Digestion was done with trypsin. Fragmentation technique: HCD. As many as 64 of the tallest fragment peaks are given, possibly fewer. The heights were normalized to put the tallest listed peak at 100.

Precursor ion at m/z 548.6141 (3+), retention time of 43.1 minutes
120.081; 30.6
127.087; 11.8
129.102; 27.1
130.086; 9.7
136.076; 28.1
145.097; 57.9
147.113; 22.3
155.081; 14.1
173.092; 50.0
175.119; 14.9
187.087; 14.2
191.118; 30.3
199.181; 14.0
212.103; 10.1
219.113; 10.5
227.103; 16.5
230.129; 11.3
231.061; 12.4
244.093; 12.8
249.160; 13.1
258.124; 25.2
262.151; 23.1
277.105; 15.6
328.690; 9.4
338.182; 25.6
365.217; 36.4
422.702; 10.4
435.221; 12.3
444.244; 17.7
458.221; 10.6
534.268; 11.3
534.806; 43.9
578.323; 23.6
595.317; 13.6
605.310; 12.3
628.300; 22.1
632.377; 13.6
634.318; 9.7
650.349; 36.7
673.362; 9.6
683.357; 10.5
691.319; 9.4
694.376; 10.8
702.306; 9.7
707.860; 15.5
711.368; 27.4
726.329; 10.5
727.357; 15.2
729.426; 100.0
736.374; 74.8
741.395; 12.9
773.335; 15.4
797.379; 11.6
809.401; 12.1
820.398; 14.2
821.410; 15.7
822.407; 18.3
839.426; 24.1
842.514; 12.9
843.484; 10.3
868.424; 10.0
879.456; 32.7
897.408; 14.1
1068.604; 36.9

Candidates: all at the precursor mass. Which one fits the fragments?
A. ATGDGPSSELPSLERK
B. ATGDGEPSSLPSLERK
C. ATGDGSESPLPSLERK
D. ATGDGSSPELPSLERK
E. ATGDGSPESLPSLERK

ATGDGSSPELPSLERK, listed as D.

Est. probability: 99%
Peak annotations: 147.113: y1; 632.377: y5; 729.426: y6; 365.217: y6^2; 842.514: y7; 1068.604: y9; 534.806: y9^2; 578.323: y10^2; 650.349: y12^2; 707.860: y13^2; 736.374: y14^2; 173.092: b2; 129.102: y1-H2O; 130.086: y1-NH3; 155.081: b2-H2O; 212.103: b3-H2O; 145.097: a2; 227.103: int(PE)